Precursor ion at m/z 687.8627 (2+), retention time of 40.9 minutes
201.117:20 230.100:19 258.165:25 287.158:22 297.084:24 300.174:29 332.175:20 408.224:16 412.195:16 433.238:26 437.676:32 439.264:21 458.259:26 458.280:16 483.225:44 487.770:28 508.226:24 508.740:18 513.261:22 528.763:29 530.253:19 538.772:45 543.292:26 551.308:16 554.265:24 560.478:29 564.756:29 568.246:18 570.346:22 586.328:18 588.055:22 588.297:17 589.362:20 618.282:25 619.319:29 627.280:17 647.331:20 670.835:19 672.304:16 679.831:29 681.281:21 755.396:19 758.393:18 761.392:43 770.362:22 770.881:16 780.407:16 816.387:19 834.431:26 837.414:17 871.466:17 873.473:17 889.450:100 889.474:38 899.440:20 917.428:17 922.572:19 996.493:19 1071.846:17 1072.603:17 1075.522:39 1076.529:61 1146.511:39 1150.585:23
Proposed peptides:
1) LSVWGAAAWQSAK	0.99
Elemental formula: C64H95N17O17
Calculated mass: 1373.7092 Da
Precursor mass error: +1.2 ppm
Explained intensity: 16%
Bond coverage: 6 of 12
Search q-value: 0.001
Protein: TonB-dependent receptor (CCNA_01859, A0A0H3C8C8)
Neutral mass: 1373.711 Da
Fragment assignments:
433.238 y4
543.292 b5
619.319 y5
761.392 y7
889.450 y9
1075.522 y10

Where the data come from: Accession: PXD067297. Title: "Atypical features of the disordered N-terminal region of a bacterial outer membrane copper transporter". The sample derives from Caulobacter vibrioides NA1000. Sample details: strain: NA1000; medium: PYE. Digestion protease: trypsin. Instrument = timsTOF Pro.